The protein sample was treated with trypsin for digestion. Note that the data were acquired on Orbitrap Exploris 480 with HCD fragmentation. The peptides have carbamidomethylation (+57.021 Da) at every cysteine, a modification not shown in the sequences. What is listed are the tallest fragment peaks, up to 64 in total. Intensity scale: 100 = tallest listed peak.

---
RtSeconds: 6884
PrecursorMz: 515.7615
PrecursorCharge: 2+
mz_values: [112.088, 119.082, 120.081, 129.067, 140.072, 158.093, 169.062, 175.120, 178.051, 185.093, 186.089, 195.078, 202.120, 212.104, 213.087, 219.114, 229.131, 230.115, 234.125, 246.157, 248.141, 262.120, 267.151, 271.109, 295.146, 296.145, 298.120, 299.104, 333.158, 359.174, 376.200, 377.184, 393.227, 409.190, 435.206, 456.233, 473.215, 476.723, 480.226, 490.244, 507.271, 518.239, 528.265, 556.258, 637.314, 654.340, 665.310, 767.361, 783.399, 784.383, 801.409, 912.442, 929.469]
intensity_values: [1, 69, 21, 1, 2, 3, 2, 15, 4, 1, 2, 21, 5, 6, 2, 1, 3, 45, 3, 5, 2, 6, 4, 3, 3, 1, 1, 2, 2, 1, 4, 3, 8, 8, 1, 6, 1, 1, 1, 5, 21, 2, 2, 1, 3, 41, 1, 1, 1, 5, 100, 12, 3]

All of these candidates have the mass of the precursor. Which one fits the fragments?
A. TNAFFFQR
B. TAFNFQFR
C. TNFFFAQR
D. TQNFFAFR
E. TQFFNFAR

(E)

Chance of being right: 0.99
Fragment assignments:
ion	m/z
imm. R-NH3	112.088
imm. F	120.081
y1-NH3	158.093
y1	175.120
a2	202.120
b2-H2O	212.104
b2-NH3	213.087
int FA	219.114
y2-NH3	229.131
b2	230.115
int FN-CO	234.125
y2	246.157
int FN	262.120
int FF-CO	267.151
int FF	295.146
int NFA	333.158
b3-H2O	359.174
y3-NH3	376.200
b3	377.184
y3	393.227
int FFN	409.190
int FNFA	480.226
y4-NH3	490.244
y4	507.271
int FFNF	556.258
y5-NH3	637.314
y5	654.340
b6-H2O	767.361
y6-NH3	784.383
y6	801.409
y7-NH3	912.442
y7	929.469